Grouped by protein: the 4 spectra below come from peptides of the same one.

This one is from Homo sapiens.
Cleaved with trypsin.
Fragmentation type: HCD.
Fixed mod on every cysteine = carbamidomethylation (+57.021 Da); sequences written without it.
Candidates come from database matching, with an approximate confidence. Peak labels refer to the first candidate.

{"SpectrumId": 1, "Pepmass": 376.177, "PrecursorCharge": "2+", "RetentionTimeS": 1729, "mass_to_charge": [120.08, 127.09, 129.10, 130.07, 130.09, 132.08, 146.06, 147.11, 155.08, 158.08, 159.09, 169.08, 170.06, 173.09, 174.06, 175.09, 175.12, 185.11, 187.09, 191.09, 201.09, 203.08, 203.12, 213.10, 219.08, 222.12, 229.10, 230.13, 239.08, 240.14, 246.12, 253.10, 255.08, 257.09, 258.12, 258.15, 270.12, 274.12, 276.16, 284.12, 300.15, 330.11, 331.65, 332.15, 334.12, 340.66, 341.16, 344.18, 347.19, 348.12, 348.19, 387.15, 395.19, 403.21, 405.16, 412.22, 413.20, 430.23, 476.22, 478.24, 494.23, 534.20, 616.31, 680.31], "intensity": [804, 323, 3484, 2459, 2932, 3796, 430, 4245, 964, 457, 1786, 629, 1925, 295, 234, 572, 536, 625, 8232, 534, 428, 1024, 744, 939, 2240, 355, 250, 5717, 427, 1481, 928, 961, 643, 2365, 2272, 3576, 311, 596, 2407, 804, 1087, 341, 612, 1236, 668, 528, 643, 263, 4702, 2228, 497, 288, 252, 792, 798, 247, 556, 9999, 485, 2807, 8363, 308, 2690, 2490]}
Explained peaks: 430.23 (y(4)-CH4SO+), 494.23 (y(4)+), 230.13 (a(2)+), 347.19 (y(3)+), 147.11 (y(1)+), 258.15 (y(2)-H2O+), 129.10 (y(1)-H2O+), 130.09 (y(1)-NH3+), 616.31 (y(5)-CH4SO+), 680.31 (y(5)+), 276.16 (y(2)+), 258.12 (b(2)+), 348.12 (M[Oxidation]AE internal), 159.09 (immonium W), 332.15 (y(5)-NH3++), 405.16 (b(3)+), 341.16 (b(3)-CH4SO+), 331.65 (y(5)-H2O++), 340.66 (y(5)++), 476.22 (y(4)-H2O+), 330.11 (M[Oxidation]AE-H2O internal), 534.20 (WM[Oxidation]AE internal), 387.15 (b(3)-H2O+), 344.18 (prec-CH4SO++)
What it could be:
1) AWM[Oxidation]AEK - high

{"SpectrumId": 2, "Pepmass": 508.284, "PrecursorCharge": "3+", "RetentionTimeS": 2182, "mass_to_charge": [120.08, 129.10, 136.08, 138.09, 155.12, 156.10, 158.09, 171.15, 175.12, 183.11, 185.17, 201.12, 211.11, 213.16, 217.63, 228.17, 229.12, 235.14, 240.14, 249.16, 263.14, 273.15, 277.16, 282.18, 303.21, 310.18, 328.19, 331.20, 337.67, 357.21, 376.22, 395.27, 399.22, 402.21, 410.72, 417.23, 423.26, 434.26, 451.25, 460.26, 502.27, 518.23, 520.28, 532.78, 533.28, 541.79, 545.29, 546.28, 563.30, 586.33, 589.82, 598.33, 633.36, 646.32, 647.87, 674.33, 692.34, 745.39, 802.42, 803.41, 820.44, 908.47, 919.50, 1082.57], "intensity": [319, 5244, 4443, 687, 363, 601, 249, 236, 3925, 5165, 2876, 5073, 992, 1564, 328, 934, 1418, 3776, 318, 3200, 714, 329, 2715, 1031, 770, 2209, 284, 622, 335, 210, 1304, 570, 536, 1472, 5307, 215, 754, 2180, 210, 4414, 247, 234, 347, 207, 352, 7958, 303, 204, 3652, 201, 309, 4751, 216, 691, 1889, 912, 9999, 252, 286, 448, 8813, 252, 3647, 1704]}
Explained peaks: 692.34 (y(5)+), 820.44 (y(6)+), 541.79 (y(8)++), 410.72 (y(6)++), 201.12 (a(2)+), 598.33 (y(9)++), 136.08 (immonium Y), 460.26 (y(7)++), 175.12 (y(1)+), 235.14 (YV-CO internal), 563.30 (y(4)+), 919.50 (y(7)+), 249.16 (LY-CO internal), 185.17 (VL-CO internal), 277.16 (LY internal), 310.18 (b(3)-H2O+), 434.26 (y(3)+), 647.87 (y(10)++), 1082.57 (y(8)+), 213.16 (VL internal), 402.21 (y(6)-NH3++), 229.12 (b(2)+), 376.22 (VLY internal), 211.11 (b(2)-H2O+), 228.17 (VK internal), 674.33 (y(5)-H2O+), 303.21 (y(2)+), 423.26 (b(4)-H2O+), 263.14 (YV internal), 399.22 (y(9)+++), 803.41 (y(6)-NH3+), 533.28 (y(8)-NH3++), 520.28 (YVKE internal), 337.67 (y(5)-H2O++), 273.15 (y(4)-H2O++), 217.63 (y(3)++), 589.82 (y(9)-NH3++), 545.29 (y(4)-H2O+), 802.42 (y(6)-H2O+), 328.19 (b(3)+), 158.09 (y(1)-NH3+), 518.23 (KEEM internal), 417.23 (y(3)-NH3+), 451.25 (y(7)-H2O++), 357.21 (VKE internal), 532.78 (y(8)-H2O++), 586.33 (b(5)-H2O+)
What it could be:
1) EVVLYVKEEMKR - high

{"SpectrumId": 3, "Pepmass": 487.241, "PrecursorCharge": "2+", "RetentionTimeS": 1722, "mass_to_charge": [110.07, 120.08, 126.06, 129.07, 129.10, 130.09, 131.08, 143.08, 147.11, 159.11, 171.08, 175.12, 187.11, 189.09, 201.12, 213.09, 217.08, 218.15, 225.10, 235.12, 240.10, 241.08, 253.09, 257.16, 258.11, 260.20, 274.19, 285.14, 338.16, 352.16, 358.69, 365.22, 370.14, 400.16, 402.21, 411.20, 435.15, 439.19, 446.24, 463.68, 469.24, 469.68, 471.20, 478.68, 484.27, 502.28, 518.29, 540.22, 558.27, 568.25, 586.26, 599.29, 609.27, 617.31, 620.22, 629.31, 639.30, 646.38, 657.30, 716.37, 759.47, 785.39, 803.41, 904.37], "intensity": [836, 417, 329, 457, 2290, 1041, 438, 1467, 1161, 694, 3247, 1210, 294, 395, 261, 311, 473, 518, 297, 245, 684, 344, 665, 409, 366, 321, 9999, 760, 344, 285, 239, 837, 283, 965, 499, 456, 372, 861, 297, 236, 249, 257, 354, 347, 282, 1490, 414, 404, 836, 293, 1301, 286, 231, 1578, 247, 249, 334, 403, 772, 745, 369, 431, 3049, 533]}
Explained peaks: 171.08 (b(1)+), 803.41 (y(7)+), 129.10 (y(1)-H2O+), 617.31 (y(5)+), 502.28 (y(4)+), 143.08 (a(1)+), 147.11 (y(1)+), 130.09 (y(1)-NH3+), 400.16 (DHF internal), 439.19 (SVDH internal), 365.22 (y(3)+), 110.07 (immonium H), 716.37 (y(6)+), 240.10 (b(2)-H2O+), 218.15 (y(2)+), 402.21 (y(7)++), 785.39 (y(7)-H2O+), 120.08 (immonium F), 258.11 (b(2)+), 471.20 (DHFA internal), 241.08 (b(2)-NH3+), 599.29 (y(5)-H2O+), 352.16 (VDH internal), 484.27 (y(4)-H2O+), 201.12 (y(2)-NH3+), 358.69 (y(6)++), 609.27 (b(5)+)
What it could be:
1) [Acetyl]-QSVDHFAK - high

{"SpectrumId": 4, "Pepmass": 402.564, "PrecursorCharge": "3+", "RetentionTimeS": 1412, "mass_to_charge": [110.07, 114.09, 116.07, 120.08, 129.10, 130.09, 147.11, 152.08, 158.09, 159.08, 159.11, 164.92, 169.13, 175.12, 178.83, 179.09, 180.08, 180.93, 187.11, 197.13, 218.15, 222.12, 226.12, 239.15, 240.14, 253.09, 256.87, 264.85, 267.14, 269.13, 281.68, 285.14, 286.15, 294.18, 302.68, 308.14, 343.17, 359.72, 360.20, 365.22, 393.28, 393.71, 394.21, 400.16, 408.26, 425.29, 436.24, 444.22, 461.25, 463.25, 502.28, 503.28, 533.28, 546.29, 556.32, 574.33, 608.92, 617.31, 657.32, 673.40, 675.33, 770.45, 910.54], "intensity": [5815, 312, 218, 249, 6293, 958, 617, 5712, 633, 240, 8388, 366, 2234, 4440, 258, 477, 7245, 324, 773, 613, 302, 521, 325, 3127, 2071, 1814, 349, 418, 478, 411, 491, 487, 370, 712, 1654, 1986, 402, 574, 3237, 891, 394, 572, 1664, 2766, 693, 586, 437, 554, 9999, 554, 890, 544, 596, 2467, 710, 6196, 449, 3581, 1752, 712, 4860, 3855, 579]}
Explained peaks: 461.25 (y(4)+), 180.08 (b(1)+), 574.33 (y(5)+), 110.07 (immonium H), 152.08 (a(1)+), 175.12 (y(1)+), 770.45 (y(7)+), 360.20 (y(3)+), 169.13 (PV-CO internal), 308.14 (b(2)+), 673.40 (y(6)+), 556.32 (y(5)-H2O+), 158.09 (y(1)-NH3+), 197.13 (PV internal), 533.28 (b(4)+), 444.22 (y(4)-NH3+), 222.12 (y(4)-H2O++), 267.14 (b(4)++), 436.24 (b(3)+), 343.17 (y(3)-NH3+), 159.08 (TG internal)
What it could be:
1) [Acetyl]-HQKPVLTGQR - high

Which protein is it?
eIF5-mimic protein 1 (BZW2, Q9Y6E2).

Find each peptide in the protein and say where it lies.
HQKPVLTGQR (4-13), AWMAEK (193-198), QSVDHFAK (225-232), EVVLYVKEEMKR (274-285).

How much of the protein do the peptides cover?
36 of 419 residues (9%).